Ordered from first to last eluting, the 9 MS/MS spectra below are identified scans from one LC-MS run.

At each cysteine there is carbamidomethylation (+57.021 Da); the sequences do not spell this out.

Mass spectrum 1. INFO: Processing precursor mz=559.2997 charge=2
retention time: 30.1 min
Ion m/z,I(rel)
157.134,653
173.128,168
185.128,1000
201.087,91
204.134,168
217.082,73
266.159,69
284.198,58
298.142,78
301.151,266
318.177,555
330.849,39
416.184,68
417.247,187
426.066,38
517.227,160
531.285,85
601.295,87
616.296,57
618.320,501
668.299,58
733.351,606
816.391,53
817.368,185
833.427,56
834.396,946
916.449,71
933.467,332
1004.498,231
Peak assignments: {"204.13": "y2", "318.18": "y3", "417.25": "y4", "531.29": "y5", "618.32": "y6", "733.35": "y7", "834.40": "y8", "933.47": "y9", "1004.50": "y10", "185.13": "b2", "284.20": "b3", "301.15": "y3-NH3", "601.30": "y6-NH3", "816.39": "y8-H2O", "817.37": "y8-NH3", "916.45": "y9-NH3", "157.13": "a2", "217.08": "internal TD"}
Top candidate: LAVTDSNVNGK
Conf.: highly likely, 90%
Matched intensity: 87%
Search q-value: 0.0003
Source protein: Apolipoprotein B-100 (apoba, A0A1S3SQ44)
Protein's organism: Salmo salar
Order not fixed by the main ion series: G10-K11

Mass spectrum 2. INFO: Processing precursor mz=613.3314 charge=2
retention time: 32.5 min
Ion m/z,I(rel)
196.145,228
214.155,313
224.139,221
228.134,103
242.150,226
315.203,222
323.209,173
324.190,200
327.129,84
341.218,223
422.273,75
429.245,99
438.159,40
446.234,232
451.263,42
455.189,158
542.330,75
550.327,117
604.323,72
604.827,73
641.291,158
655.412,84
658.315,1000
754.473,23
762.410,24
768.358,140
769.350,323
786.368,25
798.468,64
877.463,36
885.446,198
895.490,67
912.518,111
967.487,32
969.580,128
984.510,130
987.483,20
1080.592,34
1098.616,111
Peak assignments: {"446.23": "y4", "658.32": "y6", "786.37": "y7", "885.45": "y8", "984.51": "y9", "242.15": "b2", "341.22": "b3", "641.29": "y6-NH3", "768.36": "y7-H2O", "769.35": "y7-NH3", "967.49": "y9-NH3", "224.14": "b2-H2O", "323.21": "b3-H2O", "324.19": "b3-NH3", "422.27": "b4-H2O", "762.41": "b7-H2O", "214.16": "a2", "604.32": "parent-H2O^2", "228.13": "internal VQ", "327.13": "internal PDN", "455.19": "internal QPDN", "604.83": "parent-H2O^2 isotope"}
Top candidate: QLVVQPDNQGK
Conf.: almost certain, 99%
Matched intensity: 74%
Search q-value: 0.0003
Source protein: Thyroxine-binding globulin (LOC106580072, A0A1S3NL72)
Protein's organism: Salmo salar
Order not fixed by the main ion series: Q1-L2, P6-D7, N8-K11

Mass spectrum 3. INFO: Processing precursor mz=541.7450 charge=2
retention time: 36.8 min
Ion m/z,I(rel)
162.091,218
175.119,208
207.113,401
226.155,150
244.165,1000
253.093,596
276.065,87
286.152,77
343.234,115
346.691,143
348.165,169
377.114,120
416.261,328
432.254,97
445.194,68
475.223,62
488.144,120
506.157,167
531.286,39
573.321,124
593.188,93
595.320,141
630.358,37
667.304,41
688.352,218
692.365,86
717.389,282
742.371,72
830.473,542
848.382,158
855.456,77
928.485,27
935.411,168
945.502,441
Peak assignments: {"244.17": "y2", "343.23": "y3", "573.32": "y5", "688.35": "y6", "848.38": "y7", "935.41": "y8", "226.16": "y2-H2O", "207.11": "a2", "377.11": "internal CDT", "445.19": "internal DTEV", "506.16": "internal CDTE"}
Top candidate: FSCDTEVPK
Conf.: almost certain, 99%
Matched intensity: 40%
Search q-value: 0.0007
Source protein: Complement C3 (LOC106569365, A0A1S3LZ12)
Protein's organism: Salmo salar
Order not fixed by the main ion series: T5-E6, P8-K9
Apparently also in the isolation window: HDISVDIQR, 2+, precursor 541.78. Ions: y1 175.12, b2 253.09, y3 416.26, y4 531.29, y5 630.36, b6 667.30, y6 717.39, y7 830.47, y8 945.50

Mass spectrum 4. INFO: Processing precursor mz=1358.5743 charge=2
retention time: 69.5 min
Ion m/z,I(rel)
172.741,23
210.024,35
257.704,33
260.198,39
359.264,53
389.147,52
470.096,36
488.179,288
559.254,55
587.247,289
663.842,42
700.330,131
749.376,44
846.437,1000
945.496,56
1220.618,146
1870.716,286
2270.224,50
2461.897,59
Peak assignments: {"260.20": "y2", "359.26": "y3", "749.38": "y6", "846.44": "y7", "945.50": "y8", "1220.62": "y11", "1870.72": "b17", "389.15": "internal CEV", "488.18": "internal PTCE", "587.25": "internal PTCEV", "700.33": "internal PTCEVI"}
Top candidate: GSSEMDCNDKGEWSSTVPTCEVIK
Conf.: highly likely, 90%
Matched intensity: 88%
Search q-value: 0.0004
Source protein: Complement factor H (LOC106595673, A0ABM3CBC1)
Protein's organism: Salmo salar
Order not fixed by the main ion series: G1-W13, S14-T16, T19-E21, I23-K24

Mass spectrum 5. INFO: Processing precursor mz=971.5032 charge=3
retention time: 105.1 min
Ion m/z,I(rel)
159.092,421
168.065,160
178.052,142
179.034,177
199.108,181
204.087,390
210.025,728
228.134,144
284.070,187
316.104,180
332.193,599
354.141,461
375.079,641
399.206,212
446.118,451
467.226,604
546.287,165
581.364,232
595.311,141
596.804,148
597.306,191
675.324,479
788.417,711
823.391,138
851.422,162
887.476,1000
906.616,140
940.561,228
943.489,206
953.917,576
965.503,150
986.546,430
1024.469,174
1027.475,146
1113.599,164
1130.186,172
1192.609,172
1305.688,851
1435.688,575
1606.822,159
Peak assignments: {"332.19": "y3", "546.29": "y5", "675.32": "y6", "788.42": "y7", "887.48": "y8", "986.55": "y9", "228.13": "b2", "851.42": "b7", "1192.61": "b10", "596.80": "b10^2", "1305.69": "b11", "965.50": "parent-H2O^3", "159.09": "Imm-W", "597.31": "b10^2 isotope"}
Top candidate: LNDGKWHLVEISSQGDFVVLEVDGQK
Conf.: highly likely, 90%
Matched intensity: 43%
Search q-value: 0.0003
Source protein: Sex hormone-binding globulin (shbg, A0A1S3N6W1)
Protein's organism: Salmo salar
Order not fixed by the main ion series: L1-N2, D3-H7, L8-E10, S12-F17, V22-D23, G24-K26

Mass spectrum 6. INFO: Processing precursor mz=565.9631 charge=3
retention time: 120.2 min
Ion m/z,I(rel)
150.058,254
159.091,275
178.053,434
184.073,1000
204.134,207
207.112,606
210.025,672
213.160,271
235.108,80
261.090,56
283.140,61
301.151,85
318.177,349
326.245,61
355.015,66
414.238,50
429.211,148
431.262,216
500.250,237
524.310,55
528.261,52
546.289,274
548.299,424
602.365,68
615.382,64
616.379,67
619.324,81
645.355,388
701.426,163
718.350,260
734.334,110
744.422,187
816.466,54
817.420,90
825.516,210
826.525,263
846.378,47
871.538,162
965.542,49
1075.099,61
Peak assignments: {"204.13": "y2", "318.18": "y3", "431.26": "y4", "546.29": "y5", "645.36": "y6", "744.42": "y7", "235.11": "b2", "429.21": "b4", "301.15": "y3-NH3", "414.24": "y4-NH3", "207.11": "a2", "500.25": "internal PPSFA"}
Top candidate: SFPPSFAFAVVDINGK
Conf.: almost certain, 99%
Matched intensity: 34%
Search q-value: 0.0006
Source protein: Complement C4 (LOC106573398, A0ABM3EVL7)
Protein's organism: Salmo salar
Order not fixed by the main ion series: S1-F2, S5-A9, G15-K16

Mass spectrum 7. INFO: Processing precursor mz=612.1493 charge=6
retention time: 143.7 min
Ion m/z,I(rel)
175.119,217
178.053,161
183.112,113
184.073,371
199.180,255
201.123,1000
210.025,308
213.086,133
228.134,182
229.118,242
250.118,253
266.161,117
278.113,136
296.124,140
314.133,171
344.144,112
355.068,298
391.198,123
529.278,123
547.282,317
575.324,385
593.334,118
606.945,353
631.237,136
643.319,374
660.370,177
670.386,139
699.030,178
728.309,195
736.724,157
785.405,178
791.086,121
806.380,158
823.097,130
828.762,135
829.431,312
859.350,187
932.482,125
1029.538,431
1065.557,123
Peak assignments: {"670.39": "y6", "932.48": "y8", "1029.54": "y9", "828.76": "y20^3", "229.12": "b2", "344.14": "b3", "728.31": "b7", "859.35": "b8", "266.16": "y2-H2O", "201.12": "a2", "296.12": "internal PDT-H2O", "314.13": "internal PDT", "391.20": "internal INY"}
Top candidate: DLDPDTAMVLINYIFFRGKWDKPFDATLTHK
Conf.: highly likely, 90%
Matched intensity: 35%
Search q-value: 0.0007
Source protein: Alpha-1-antitrypsin homolog (LOC106608112, A0A1S3SAE4)
Protein's organism: Salmo salar
Order not fixed by the main ion series: D1-L2, P4-A7, V9-I11, N12-K22, F24-D25, A26-K31

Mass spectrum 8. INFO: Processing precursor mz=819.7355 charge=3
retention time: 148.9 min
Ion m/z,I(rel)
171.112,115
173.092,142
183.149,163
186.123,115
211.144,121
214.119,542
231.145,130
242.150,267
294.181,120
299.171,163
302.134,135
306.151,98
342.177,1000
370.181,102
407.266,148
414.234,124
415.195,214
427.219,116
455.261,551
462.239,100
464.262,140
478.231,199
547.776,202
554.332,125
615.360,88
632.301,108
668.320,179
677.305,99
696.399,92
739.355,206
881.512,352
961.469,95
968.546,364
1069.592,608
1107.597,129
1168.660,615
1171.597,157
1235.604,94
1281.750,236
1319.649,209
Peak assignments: {"478.23": "y4", "1235.60": "y11", "173.09": "b2", "302.13": "b3", "677.31": "b6", "1319.65": "b12", "414.23": "y4-CH4SO", "632.30": "y6-CH4SO", "961.47": "y9-CH4SO", "1171.60": "y11-CH4SO"}
Top candidate: TAELDFPSFTIPLTDLAM(+15.99)PSM(+15.99)K
Conf.: highly likely, 90%
Matched intensity: 16%
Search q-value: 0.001
Source protein: Apolipoprotein B-100 isoform X1 (apobb.1, A0A1S3M8X5)
Protein's organism: Salmo salar
Order not fixed by the main ion series: T1-A2, L4-F6, P7-I11, L13-M18, P19-K22

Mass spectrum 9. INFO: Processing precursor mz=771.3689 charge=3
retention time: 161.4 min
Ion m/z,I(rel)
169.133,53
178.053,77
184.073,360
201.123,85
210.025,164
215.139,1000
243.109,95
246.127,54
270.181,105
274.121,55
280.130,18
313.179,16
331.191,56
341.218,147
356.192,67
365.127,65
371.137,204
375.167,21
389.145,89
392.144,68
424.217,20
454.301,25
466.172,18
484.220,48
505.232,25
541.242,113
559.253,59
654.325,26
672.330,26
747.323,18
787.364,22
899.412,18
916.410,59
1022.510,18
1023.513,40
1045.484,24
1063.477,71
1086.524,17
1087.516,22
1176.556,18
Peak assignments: {"215.14": "y2", "375.17": "y3", "1022.51": "y9", "389.15": "b3", "559.25": "b5", "672.33": "b6", "787.36": "b7", "916.41": "b8", "1063.48": "b9", "1176.56": "b10", "371.14": "b3-H2O", "484.22": "b4-H2O", "541.24": "b5-H2O", "654.33": "b6-H2O", "1045.48": "b9-H2O", "201.12": "a2", "243.11": "internal NQ", "246.13": "internal CL-CO", "274.12": "internal CL", "356.19": "internal INQ", "365.13": "internal FGC", "392.14": "internal DEF", "466.17": "internal TFGC", "505.23": "internal IDEF"}
Top candidate: EVCLGIDEFINQITTFGCPV
Conf.: almost certain, 99%
Matched intensity: 67%
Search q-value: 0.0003
Order not fixed by the main ion series: E1-C3, L4-G5, Q12-G17, P19-V20

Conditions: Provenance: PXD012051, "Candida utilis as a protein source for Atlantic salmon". This sample is of Salmo salar origin. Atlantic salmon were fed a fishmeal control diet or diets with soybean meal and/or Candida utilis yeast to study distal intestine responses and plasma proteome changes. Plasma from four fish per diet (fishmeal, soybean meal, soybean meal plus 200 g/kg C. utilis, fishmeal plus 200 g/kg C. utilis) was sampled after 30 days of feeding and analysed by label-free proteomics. Experimental condition: material: blood plasma. Proteolysis was carried out with trypsin. Mass spectrometer used: Q Exactive.